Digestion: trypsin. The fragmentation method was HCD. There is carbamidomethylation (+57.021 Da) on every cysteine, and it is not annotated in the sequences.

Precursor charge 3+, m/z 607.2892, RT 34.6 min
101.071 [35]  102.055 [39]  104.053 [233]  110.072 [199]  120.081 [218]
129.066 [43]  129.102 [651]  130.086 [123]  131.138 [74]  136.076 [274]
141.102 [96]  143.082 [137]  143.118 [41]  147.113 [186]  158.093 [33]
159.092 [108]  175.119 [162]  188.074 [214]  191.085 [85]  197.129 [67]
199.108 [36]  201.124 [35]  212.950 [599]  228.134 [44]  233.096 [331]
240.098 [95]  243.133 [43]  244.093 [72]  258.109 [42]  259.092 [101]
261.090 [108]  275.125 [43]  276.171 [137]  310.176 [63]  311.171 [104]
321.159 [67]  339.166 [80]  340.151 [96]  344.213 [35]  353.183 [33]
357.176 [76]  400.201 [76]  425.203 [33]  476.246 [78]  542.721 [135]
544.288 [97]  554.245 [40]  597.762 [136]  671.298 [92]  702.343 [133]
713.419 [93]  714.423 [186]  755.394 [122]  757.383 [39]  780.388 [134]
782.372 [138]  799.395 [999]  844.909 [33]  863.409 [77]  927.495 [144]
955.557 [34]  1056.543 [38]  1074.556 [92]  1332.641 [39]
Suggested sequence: MEGGIEEFKPPESNQK - 0.99
Mods: none | Theoretical neutral mass: 1818.8458 Da | Share of listed intensity explained: 49% | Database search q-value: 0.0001 | From protein: REST corepressor 3 (RCOR3, Q9P2K3) | Residues: 270-285 | Precursor neutral mass: 1818.846 Da
Matched peaks:
101.071: imm Q
102.055: imm E
104.053: imm M
120.081: imm F
129.102: y1-H2O+
130.086: y1-NH3+
147.113: y1+
228.134: internal GGI
233.096: a2+
244.093: internal EGG
261.090: b2+
357.176: internal EGGI
400.201: y7++
476.246: y4+
702.343: y6+
780.388: y14++
782.372: y7-NH3+
799.395: y7+
844.909: y15++
927.495: y8+
1056.543: y9-H2O+
1074.556: y9+
1332.641: y11+